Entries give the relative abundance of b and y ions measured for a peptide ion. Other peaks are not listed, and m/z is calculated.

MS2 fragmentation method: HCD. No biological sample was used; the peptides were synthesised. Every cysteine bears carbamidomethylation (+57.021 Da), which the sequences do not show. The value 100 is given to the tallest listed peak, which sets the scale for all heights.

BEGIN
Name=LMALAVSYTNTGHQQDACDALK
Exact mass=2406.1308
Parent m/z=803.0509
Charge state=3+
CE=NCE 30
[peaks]
1558.691/10% (y14)
1343.601/12% (y12)
1242.553/16% (y11)
1185.532/13% (y10)
1147.531/20% (y21²⁺)
1082.010/34% (y20²⁺)
1048.473/18% (y9)
1046.492/26% (y19²⁺)
989.950/63% (y18²⁺)
954.431/64% (y17²⁺)
920.414/13% (y8)
904.897/98% (y16²⁺)
861.381/36% (y15²⁺)
792.356/15% (y7)
779.849/33% (y14²⁺)
729.326/12% (y13²⁺)
677.329/34% (y6)
606.292/7% (y5)
593.269/11% (y10²⁺)
500.290/15% (b5)
446.261/7% (y4)
429.253/10% (b4)
331.234/22% (y3)
316.169/100% (b3)
260.197/15% (y2)
245.132/87% (b2)
147.113/34% (y1)
END

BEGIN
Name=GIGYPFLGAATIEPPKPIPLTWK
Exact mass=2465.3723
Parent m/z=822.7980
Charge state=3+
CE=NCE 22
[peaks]
1176.714/2% (y10)
1148.641/12% (y21²⁺)
1038.598/100% (y19²⁺)
990.072/6% (y18²⁺)
916.538/5% (y17²⁺)
859.996/13% (y16²⁺)
748.403/4% (b7)
635.319/2% (b6)
588.861/3% (y10²⁺)
488.250/2% (b5)
391.198/22% (b4)
228.134/11% (b3)
171.113/6% (b2)
END

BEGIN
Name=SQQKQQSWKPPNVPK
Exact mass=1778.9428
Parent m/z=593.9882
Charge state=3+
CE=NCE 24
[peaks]
1129.575/4% (b9)
1001.480/23% (b8)
965.557/6% (y8)
815.401/9% (b7)
782.933/63% (y13²⁺)
779.477/16% (y7)
768.900/83% (b13²⁺)
728.369/10% (b6)
718.904/32% (y12²⁺)
654.857/17% (y11²⁺)
651.382/100% (y6)
613.817/4% (b10²⁺)
600.310/8% (b5)
565.291/21% (b9²⁺)
554.330/3% (y5)
526.798/6% (y9²⁺)
501.244/3% (b8²⁺)
390.242/5% (y7²⁺)
344.156/12% (b3)
326.195/23% (y6²⁺)
244.166/81% (y2)
216.098/39% (b2)
147.113/15% (y1)
END

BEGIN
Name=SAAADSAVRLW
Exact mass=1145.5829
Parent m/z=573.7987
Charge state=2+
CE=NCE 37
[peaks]
988.521/47% (y9)
942.500/1% (b10)
917.484/62% (y8)
846.447/92% (y7)
829.416/11% (b9)
731.420/100% (y6)
644.388/27% (y5)
573.351/34% (y4)
530.283/1% (y10²⁺)
503.210/1% (b6)
474.282/20% (y3)
416.178/4% (b5)
318.181/5% (y2)
301.151/5% (b4)
230.114/59% (b3)
205.097/9% (y1)
159.076/96% (b2)
END

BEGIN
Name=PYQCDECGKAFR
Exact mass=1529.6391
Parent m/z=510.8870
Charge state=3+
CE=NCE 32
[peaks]
1142.472/66% (y9)
982.441/46% (y8)
867.414/29% (y7)
793.282/19% (b6)
738.372/51% (y6)
717.300/98% (y11²⁺)
664.240/21% (b5)
635.769/50% (y10²⁺)
605.237/3% (b10²⁺)
578.341/77% (y5)
571.740/100% (y9²⁺)
549.213/6% (b4)
521.319/23% (y4)
491.724/18% (y8²⁺)
434.211/25% (y7²⁺)
393.224/90% (y3)
389.182/24% (b3)
369.689/41% (y6²⁺)
322.187/30% (y2)
289.674/5% (y5²⁺)
261.163/3% (y4²⁺)
261.123/49% (b2)
175.119/34% (y1)
END

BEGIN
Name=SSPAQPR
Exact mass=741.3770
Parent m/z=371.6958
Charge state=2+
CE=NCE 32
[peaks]
568.320/100% (y5)
471.267/91% (y4)
400.230/34% (y3)
328.180/1% (y6²⁺)
284.664/89% (y5²⁺)
272.172/26% (y2)
175.119/18% (y1)
175.071/19% (b2)
END

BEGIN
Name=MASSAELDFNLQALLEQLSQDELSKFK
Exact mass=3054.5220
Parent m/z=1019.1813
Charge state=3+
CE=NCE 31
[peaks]
1877.001/10% (y16)
1748.943/31% (y15)
1677.906/29% (y14)
1564.822/49% (y13)
1451.738/62% (y12)
1427.229/24% (y25²⁺)
1383.714/20% (y24²⁺)
1340.197/18% (y23²⁺)
1322.695/47% (y11)
1304.679/47% (y22²⁺)
1240.158/52% (y21²⁺)
1194.636/47% (y10)
1183.616/68% (y20²⁺)
1126.102/45% (y19²⁺)
1081.552/93% (y9)
1052.568/33% (y18²⁺)
995.546/27% (y17²⁺)
994.520/26% (y8)
939.004/19% (y16²⁺)
874.975/18% (y15²⁺)
866.462/30% (y7)
805.340/11% (b8)
782.914/8% (y13²⁺)
751.435/30% (y6)
726.372/16% (y12²⁺)
690.313/30% (b7)
661.851/8% (y11²⁺)
622.392/16% (y5)
597.822/6% (y10²⁺)
577.229/25% (b6)
509.308/47% (y4)
448.186/17% (b5)
422.276/14% (y3)
377.149/26% (b4)
376.221/6% (y6²⁺)
294.181/32% (y2)
290.117/50% (b3)
203.085/100% (b2)
147.113/15% (y1)
END

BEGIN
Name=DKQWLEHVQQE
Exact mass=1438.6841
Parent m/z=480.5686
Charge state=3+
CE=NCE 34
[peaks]
1164.580/2% (b9)
1036.521/6% (b8)
937.453/11% (b7)
800.394/8% (b6)
671.351/3% (b5)
646.823/3% (b10²⁺)
582.793/26% (b9²⁺)
558.267/39% (b4)
518.764/22% (b8²⁺)
503.246/1% (y4)
469.230/51% (b7²⁺)
372.188/35% (b3)
336.179/3% (b5²⁺)
279.637/10% (b4²⁺)
276.119/4% (y2)
244.129/39% (b2)
148.060/100% (y1)
END

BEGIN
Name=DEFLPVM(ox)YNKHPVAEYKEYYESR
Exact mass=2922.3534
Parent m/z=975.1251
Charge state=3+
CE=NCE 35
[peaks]
1533.722/6% (y12)
1436.669/1% (y11)
1337.601/3% (y10)
1267.091/1% (b20²⁺)
1266.564/2% (y9)
1210.073/4% (y19²⁺)
1161.547/1% (y18²⁺)
1137.521/5% (y8)
1112.012/1% (y17²⁺)
1104.027/1% (b18²⁺)
1039.506/2% (b17²⁺)
1038.495/2% (y16²⁺)
974.458/4% (y7)
956.963/1% (y15²⁺)
846.363/8% (y6)
835.894/3% (y13²⁺)
767.365/7% (y12²⁺)
717.320/8% (y5)
669.304/2% (y10²⁺)
569.264/2% (y8²⁺)
554.257/3% (y4)
505.229/2% (b4)
487.733/1% (y7²⁺)
392.145/42% (b3)
391.194/2% (y3)
262.151/14% (y2)
245.077/100% (b2)
175.119/6% (y1)
END

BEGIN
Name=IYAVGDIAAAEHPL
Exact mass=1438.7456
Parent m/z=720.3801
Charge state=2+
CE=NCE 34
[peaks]
1326.669/2% (y13)
1163.605/19% (y12)
1092.568/14% (y11)
993.500/33% (y10)
936.479/8% (y9)
821.452/11% (y8)
708.367/20% (y7)
637.330/14% (y6)
619.309/4% (b6)
566.293/11% (y5)
495.256/7% (y4)
447.260/2% (b4)
411.229/2% (y8²⁺)
366.214/25% (y3)
348.192/75% (b3)
277.155/100% (b2)
229.155/23% (y2)
132.102/1% (y1)
END

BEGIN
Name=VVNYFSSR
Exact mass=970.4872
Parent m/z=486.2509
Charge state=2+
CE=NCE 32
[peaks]
872.426/13% (y7)
773.358/100% (y6)
659.315/25% (y5)
496.251/27% (y4)
476.250/1% (b4)
387.182/1% (y6²⁺)
349.183/11% (y3)
330.161/1% (y5²⁺)
313.187/8% (b3)
262.151/2% (y2)
199.144/21% (b2)
175.119/5% (y1)
END